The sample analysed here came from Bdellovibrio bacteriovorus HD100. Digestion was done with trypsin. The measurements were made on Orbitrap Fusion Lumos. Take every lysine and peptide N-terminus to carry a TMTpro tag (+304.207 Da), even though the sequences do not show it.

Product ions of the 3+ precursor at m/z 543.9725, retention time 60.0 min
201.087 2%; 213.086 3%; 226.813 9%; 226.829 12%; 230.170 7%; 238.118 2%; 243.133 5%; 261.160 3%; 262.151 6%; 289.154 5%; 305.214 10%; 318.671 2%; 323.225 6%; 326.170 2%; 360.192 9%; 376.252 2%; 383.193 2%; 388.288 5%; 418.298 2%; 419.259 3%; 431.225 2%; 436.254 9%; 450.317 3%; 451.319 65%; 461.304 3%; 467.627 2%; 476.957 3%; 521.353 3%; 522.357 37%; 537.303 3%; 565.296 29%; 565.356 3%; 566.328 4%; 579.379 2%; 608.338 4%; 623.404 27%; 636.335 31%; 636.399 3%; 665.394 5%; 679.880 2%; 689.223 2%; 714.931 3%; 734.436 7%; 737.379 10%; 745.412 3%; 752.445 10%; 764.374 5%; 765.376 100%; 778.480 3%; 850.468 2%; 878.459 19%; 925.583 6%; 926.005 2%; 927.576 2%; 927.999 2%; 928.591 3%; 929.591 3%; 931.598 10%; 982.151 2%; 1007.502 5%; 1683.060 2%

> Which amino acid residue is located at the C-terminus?
K, that is, lysine.

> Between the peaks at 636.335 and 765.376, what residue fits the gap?
That is a gap of 129.041, so it matches glutamate (E) (residue mass 129.043).

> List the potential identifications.
* MEAELETAK, 0.99

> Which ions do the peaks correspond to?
{"int EA": 201.087, "int EL": 243.133, "intact tag": 305.214, "b1": 436.254, "y1": 451.319, "y2": 522.357, "a2": 537.303, "b2": 565.296, "a3": 608.338, "y3": 623.404, "b3": 636.335, "y4-H2O": 734.436, "a4": 737.379, "y4": 752.445, "b4": 765.376, "a5": 850.468, "b5": 878.459, "b6": 1007.502}